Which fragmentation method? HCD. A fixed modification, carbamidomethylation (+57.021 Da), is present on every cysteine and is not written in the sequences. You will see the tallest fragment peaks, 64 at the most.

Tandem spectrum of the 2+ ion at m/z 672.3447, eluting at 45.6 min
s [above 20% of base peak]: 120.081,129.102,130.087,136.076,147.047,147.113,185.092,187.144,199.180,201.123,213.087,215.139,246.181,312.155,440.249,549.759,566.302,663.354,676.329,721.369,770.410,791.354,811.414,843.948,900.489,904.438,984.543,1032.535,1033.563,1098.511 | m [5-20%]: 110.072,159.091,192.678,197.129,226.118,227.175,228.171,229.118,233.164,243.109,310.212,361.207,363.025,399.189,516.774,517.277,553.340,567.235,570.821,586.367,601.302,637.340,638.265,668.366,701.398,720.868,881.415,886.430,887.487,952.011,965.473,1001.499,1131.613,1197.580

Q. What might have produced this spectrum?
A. PDVKLDWEDVK
Match probability: 99%

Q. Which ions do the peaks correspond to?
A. 129.102: y1-H2O | 130.087: y1-NH3 | 147.113: y1 | 159.091: imm. W | 185.092: a2 | 201.123: LD-CO internal | 213.087: b2 | 228.171: y2-H2O | 229.118: LD internal | 246.181: y2 | 312.155: b3 | 361.207: y3 | 440.249: b4 | 516.774: y8++ | 517.277: y8++ iso1 | 549.759: b9++ | 553.340: b5 | 566.302: y9++ | 668.366: b6 | 676.329: y5 | 791.354: y6 | 886.430: y7-H2O | 904.438: y7 | 965.473: b8-H2O | 1032.535: y8 | 1098.511: b9 | 1131.613: y9 | 1197.580: b10

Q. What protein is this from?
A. Small ribosomal subunit protein uS5m (MRPS5, P82675), residues 402 to 412.

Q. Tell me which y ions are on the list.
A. y1, y2, y3, y5, y6, y7, y8 and y9.